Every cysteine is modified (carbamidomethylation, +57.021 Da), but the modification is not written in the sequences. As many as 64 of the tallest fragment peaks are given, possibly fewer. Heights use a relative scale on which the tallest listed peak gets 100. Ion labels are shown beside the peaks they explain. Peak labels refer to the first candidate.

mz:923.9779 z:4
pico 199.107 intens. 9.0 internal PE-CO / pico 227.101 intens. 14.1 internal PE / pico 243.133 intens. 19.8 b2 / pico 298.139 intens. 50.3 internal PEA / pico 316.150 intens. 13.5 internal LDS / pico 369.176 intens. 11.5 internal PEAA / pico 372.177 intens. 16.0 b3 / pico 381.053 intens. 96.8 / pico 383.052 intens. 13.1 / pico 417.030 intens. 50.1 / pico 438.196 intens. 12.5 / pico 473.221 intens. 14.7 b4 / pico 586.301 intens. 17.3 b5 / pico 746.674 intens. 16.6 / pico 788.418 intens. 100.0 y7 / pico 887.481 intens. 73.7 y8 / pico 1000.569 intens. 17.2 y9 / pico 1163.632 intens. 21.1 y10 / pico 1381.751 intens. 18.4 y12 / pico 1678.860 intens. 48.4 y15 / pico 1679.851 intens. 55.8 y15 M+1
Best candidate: LEETIAGFNQILAGELDSLPEAAFYLVGNIEEVK (0.90)
Mods: none
Matched intensity: 73%
Bonds covered: 10 of 33
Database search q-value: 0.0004
Observed mass: 3691.882 Da
Order taken from the database: L1-E2, A6-L19, P20-A22, A23-F24, G28-K34

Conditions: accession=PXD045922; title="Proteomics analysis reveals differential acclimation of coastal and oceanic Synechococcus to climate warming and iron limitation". Protein cleavage by trypsin. Measured on Q Exactive.